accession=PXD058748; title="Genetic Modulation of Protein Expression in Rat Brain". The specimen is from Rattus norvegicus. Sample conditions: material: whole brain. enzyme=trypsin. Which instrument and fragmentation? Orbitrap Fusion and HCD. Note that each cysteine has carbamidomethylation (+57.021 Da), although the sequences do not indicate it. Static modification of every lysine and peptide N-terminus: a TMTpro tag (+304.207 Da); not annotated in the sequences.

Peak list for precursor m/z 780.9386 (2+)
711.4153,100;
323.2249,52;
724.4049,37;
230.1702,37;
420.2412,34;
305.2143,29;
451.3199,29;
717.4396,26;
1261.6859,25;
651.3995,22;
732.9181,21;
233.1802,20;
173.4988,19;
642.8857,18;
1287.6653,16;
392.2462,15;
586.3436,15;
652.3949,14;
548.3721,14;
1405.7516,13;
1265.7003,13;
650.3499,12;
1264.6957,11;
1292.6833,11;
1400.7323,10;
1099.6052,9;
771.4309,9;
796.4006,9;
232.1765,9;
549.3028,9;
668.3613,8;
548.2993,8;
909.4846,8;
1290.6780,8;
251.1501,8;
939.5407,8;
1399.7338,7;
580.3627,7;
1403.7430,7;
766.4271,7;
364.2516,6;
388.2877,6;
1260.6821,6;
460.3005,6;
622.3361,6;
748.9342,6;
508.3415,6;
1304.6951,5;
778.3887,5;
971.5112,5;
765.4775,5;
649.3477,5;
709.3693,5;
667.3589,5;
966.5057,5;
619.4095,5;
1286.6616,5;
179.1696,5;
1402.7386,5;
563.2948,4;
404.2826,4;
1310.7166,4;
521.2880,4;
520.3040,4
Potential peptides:
* STESSIGSGK	90%
Modifications: only the fixed ones
Elemental formula: C53[13C]14H115N13[15N]4O24
Calculated mass: 1559.8652 Da
Precursor mass error: -1.6 ppm
Matched intensity: 18%
Bonds covered: 8 of 9
Neutral mass: 1559.863 Da
Assigned peaks:
y1	451.3199
y2	508.3415
y4	652.3949
y5	765.4775
y7	939.5407
b1	392.2462
b3	622.3361
b4	709.3693
b5	796.4006
b6	909.4846
b7	966.5057
b5-18	778.3887
a1	364.2516
whole tag	305.2143